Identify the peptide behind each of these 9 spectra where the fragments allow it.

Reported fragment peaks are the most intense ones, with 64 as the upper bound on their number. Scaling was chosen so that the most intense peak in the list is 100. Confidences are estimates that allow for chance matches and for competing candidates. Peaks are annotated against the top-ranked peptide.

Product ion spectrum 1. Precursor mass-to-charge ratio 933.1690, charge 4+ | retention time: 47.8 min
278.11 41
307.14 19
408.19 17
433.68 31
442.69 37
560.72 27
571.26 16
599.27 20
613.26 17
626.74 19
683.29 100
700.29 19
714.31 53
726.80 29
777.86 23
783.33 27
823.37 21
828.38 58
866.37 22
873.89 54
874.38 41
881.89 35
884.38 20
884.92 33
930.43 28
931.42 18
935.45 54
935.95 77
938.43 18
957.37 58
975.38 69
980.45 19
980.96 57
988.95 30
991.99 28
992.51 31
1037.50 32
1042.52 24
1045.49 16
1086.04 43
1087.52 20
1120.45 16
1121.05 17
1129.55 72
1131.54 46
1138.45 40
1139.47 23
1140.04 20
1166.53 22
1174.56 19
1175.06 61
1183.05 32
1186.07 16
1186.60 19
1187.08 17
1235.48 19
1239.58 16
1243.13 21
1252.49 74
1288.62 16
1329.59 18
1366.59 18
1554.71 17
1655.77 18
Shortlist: unknown

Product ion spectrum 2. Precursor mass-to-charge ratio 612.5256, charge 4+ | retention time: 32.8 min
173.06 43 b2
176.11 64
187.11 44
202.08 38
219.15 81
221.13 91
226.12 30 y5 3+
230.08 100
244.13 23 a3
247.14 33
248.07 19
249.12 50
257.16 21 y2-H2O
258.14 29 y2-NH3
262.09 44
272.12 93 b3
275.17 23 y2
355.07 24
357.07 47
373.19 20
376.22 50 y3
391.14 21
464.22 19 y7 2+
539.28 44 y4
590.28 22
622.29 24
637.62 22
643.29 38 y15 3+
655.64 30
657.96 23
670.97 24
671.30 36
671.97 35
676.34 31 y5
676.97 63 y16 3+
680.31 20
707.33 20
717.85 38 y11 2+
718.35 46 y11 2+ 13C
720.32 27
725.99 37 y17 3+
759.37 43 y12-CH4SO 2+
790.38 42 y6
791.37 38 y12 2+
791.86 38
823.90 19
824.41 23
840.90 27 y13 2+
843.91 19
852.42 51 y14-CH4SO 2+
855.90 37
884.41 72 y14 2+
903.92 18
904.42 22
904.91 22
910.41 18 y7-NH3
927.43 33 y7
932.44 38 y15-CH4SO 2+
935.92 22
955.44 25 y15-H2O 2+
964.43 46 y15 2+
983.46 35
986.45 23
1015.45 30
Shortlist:
  GDVFTC[Carbamidomethyl]SVM[Oxidation]H[Carbamidomethyl]EALHNHYTQK - tentative, 50%
  GDVFTC[Carbamidomethyl]SVM[Oxidation]HE[Carbamidomethyl]ALHNHYTQK - doubtful, 20%
The site of the modification is ambiguous.

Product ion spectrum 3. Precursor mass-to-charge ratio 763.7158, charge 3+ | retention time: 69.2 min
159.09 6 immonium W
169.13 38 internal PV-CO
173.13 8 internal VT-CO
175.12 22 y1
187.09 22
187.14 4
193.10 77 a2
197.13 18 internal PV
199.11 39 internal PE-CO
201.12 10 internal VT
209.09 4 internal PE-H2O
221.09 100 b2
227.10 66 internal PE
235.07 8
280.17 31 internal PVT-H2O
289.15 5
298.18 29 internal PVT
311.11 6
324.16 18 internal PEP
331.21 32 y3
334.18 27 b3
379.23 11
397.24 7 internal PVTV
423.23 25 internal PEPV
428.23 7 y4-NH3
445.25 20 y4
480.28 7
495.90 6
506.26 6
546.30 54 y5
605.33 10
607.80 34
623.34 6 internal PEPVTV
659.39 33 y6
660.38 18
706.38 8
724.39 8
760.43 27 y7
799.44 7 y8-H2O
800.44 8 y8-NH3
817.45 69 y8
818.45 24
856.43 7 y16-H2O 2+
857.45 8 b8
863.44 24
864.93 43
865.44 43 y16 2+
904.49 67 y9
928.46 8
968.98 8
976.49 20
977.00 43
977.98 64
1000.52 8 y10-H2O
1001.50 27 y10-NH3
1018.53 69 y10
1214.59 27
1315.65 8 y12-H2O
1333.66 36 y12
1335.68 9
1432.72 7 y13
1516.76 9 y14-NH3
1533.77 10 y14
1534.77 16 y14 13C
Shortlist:
  GYLPEPVTVT[Formyl]WNSGTLTNGVR - fairly confident, 85%

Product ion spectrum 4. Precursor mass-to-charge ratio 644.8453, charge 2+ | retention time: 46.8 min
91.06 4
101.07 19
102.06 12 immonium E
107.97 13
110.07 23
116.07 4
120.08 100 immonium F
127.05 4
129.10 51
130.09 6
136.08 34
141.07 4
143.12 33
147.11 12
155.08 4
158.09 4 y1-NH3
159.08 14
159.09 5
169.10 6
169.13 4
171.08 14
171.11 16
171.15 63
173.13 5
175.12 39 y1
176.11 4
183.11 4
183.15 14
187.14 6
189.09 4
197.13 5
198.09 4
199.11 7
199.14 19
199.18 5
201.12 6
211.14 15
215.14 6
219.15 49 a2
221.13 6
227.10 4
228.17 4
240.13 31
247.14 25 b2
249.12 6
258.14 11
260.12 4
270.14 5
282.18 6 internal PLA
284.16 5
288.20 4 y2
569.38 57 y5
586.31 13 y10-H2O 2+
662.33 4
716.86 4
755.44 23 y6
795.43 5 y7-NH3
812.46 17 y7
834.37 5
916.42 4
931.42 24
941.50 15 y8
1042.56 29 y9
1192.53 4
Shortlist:
  VFTEGE[Carbamidomethyl]PLALR - leaning, 75%

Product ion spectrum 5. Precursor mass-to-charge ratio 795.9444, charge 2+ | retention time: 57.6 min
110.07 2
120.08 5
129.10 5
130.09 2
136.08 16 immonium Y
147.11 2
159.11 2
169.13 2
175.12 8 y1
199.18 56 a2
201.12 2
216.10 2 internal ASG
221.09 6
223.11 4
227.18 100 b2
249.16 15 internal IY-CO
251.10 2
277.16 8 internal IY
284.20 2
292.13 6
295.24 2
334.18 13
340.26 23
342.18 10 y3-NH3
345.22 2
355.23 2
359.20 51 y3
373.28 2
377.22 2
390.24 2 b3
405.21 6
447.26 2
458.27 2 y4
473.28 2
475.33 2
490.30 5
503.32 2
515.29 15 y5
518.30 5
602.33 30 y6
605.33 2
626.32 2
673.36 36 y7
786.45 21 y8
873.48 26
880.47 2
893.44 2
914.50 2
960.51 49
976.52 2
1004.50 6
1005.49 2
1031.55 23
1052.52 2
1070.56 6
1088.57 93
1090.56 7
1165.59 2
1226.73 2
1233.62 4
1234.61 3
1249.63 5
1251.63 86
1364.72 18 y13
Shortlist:
  LIYRASTLASGVPSR - confident, 98%

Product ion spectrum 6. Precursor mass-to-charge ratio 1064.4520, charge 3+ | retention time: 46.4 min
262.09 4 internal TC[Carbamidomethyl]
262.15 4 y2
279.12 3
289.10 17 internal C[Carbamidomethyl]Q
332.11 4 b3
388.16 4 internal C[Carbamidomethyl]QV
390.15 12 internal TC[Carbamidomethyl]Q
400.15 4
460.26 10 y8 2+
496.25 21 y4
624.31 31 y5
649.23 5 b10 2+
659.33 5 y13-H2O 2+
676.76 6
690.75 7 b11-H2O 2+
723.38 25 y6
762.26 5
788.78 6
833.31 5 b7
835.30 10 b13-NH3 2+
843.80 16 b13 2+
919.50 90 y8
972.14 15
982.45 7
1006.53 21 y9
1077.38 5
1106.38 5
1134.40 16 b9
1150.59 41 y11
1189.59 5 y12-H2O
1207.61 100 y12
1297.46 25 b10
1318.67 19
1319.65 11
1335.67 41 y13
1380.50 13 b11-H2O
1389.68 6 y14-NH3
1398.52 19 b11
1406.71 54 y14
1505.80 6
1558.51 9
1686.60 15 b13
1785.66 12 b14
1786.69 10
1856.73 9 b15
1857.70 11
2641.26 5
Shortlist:
  SDEYNSHDE[Carbamidomethyl]YTC[Carbamidomethyl]QVAQGSGSPVVQSFSR - tentative, 40%
  SDEYNSHD[Carbamidomethyl]EYTC[Carbamidomethyl]QVAQGSGSPVVQSFSR - doubtful, 20%
  SDEYNSH[Carbamidomethyl]DEYTC[Carbamidomethyl]QVAQGSGSPVVQSFSR - doubtful, 10%
The site of the modification is ambiguous.

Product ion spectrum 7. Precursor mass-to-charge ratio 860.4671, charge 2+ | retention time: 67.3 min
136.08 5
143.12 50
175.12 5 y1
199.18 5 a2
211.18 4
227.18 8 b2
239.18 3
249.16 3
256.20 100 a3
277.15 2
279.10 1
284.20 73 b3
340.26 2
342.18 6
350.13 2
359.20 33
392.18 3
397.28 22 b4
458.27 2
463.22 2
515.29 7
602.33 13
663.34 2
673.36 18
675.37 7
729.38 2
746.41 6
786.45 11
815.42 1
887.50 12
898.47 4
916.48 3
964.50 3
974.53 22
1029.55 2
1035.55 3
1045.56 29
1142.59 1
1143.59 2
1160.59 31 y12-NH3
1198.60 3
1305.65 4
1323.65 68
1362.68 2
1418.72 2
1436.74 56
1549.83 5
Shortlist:
  LLGLGSASGSVGRVAMSR via the M+2 peak - tentative, 45%

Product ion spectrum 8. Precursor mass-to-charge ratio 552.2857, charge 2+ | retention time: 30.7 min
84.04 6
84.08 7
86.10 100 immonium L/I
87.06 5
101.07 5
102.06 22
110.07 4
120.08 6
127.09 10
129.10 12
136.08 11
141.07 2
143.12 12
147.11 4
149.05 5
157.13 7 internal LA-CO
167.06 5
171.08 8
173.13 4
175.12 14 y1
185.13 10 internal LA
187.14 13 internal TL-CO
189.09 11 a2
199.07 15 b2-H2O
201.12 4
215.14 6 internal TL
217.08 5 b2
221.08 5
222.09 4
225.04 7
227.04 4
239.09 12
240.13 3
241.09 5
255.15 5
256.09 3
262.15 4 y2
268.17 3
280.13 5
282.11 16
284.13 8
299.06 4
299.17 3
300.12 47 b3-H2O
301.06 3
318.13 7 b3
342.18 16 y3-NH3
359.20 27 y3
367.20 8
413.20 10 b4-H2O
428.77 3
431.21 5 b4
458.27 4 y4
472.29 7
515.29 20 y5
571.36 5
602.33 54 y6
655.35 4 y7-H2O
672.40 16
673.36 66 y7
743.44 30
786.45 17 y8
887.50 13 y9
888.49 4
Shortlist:
  TS[Formyl]TLASGVPSR - tentative, 45%
  [Formyl]-TSTLASGVPSR - tentative, 40%
  T[Formyl]STLASGVPSR - doubtful, 5%
The site of the modification is ambiguous.

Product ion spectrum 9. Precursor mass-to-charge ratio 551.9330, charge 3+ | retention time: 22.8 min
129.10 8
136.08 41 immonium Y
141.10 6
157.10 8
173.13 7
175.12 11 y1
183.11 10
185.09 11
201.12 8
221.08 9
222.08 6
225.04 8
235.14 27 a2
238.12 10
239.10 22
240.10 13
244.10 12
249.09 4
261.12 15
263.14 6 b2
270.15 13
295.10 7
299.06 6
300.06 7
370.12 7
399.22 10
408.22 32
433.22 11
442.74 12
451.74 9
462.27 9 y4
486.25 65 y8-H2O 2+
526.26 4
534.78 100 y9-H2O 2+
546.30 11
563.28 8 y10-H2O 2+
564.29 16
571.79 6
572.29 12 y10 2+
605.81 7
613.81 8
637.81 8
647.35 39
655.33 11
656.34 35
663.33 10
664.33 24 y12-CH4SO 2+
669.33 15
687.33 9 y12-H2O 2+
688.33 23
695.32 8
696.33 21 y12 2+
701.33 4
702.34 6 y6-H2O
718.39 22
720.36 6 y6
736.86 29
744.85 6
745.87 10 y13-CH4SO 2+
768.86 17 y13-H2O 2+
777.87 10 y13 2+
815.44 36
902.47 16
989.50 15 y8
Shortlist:
  VYTM[Oxidation]GPP[Oxidation]REELSSR - tentative, 45%
  VYTM[Oxidation]GP[Oxidation]PREELSSR - doubtful, 15%
The site of the modification is ambiguous.

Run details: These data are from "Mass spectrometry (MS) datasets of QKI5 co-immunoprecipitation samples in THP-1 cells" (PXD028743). The sample was prepared from Homo sapiens. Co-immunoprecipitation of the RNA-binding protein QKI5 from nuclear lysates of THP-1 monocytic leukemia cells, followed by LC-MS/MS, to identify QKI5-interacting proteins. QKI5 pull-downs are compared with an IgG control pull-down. The sample: strain: THP-1; material: nuclear lysate; treatment: IgG control immunoprecipitation. The enzyme used for digestion was trypsin. MS/MS on Q Exactive, fragmentation by HCD.